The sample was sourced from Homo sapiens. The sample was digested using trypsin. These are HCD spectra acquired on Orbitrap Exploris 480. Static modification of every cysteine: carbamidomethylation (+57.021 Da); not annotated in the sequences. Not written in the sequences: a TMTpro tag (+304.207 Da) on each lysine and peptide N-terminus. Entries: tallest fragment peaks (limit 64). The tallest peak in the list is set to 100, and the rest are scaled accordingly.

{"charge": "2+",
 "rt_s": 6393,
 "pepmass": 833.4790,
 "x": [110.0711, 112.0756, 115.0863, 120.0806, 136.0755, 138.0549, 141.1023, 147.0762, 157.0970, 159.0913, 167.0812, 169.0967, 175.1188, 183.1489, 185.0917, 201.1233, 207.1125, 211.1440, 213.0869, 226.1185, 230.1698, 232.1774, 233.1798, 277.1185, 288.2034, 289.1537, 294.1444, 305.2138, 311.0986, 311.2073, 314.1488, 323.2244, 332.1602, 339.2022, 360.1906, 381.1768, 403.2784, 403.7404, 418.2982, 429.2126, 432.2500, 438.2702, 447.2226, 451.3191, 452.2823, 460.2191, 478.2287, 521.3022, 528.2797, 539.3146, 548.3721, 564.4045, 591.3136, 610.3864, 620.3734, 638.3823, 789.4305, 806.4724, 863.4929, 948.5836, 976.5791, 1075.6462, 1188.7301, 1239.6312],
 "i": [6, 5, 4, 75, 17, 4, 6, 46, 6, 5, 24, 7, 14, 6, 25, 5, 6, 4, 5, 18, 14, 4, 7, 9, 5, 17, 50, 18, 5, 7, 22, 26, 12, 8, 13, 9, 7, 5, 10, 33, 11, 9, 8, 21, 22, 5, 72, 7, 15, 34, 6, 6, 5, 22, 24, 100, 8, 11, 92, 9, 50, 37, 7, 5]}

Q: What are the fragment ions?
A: b3 = 638.3823, b6 = 863.4929, imm. F = 120.0806, y4 = 478.2287, b7 = 976.5791, y2 = 294.1444, y1 = 147.0762, b8 = 1075.6462, b2 = 539.3146, internal PS = 185.0917, b3-H2O = 620.3734, internal PS-H2O = 167.0812, b1 = 452.2823, internal PSF-H2O = 314.1488, a3 = 610.3864, internal PAG = 226.1185, intact tag = 305.2138, internal PSF = 332.1602, b5 = 806.4724, y2-NH3 = 277.1185, internal PAGIV = 438.2702, y3 = 381.1768, a7 = 948.5836, internal PAGI = 339.2022, b2-H2O = 521.3022, internal PA = 169.0967, b9 = 1188.7301, internal PS-CO = 157.0970, internal PA-CO = 141.1023, internal IP-CO = 183.1489, y5 = 591.3136, y4-H2O = 460.2191, internal IP = 211.1440

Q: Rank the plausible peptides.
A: FSVPAGIVIPSFQ (prob. 99%)

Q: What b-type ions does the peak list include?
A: b1, b2, b3, b5, b6, b7, b8 and b9.

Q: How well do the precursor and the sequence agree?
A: We calculate m/z 833.4804, so the error is -1.7 ppm.

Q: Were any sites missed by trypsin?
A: No missed cleavages.